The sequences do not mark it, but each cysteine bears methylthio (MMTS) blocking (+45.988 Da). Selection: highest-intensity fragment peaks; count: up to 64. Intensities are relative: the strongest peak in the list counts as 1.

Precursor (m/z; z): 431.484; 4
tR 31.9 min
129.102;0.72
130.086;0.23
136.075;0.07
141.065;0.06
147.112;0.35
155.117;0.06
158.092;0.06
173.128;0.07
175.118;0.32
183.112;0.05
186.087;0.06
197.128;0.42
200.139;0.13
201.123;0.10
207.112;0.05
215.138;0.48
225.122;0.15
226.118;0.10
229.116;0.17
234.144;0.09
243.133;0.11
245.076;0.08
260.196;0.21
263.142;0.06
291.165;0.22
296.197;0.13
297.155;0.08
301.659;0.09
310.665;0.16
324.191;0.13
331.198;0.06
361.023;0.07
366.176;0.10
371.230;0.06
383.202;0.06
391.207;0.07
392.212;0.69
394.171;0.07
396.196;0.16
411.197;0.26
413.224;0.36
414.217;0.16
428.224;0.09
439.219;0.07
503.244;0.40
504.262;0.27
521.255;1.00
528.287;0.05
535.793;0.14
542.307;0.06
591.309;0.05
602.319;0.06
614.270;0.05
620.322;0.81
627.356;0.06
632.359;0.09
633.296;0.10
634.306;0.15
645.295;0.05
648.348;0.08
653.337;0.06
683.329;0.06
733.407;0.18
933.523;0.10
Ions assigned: 129.10: y1-H2O | 130.09: y1-NH3 | 147.11: y1 | 183.11: b2-NH3 | 200.14: b2 | 260.20: y2 | 263.14: b5++ | 297.16: b3-NH3 | 371.23: y3-H2O | 411.20: b4-NH3 | 428.22: b4 | 439.22: b8++ | 504.26: y4 | 535.79: y9++ | 591.31: y10-NH3++ | 632.36: y5 | 648.35: y11++ | 653.34: b6 | 733.41: y6 | 933.52: y8
Proposed peptide: KANNPQHSITKDEIK
Confidence in the match: 0.99
Modifications: none
Chemical formula: C73H123N23O25
Monoisotopic mass: 1721.9060 Da
Intensity explained: 30%
Cleavages seen: 11 of 14
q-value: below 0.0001
From protein: NADPH dehydrogenase 2 (OYE2, Q03558)
Residues the ladder does not order: K1-A2, D12-E13

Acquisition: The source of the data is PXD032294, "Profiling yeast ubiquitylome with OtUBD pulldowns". Sample species: Saccharomyces cerevisiae. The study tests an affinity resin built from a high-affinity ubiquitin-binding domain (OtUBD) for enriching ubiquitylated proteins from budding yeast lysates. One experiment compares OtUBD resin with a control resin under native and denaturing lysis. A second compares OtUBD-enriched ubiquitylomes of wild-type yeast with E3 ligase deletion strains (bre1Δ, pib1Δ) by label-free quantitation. Experimental condition: material: whole cell lysate, affinity pulldown eluate; medium: YPD; time: mid-exponential phase. Digest: trypsin. Data acquired on Q Exactive.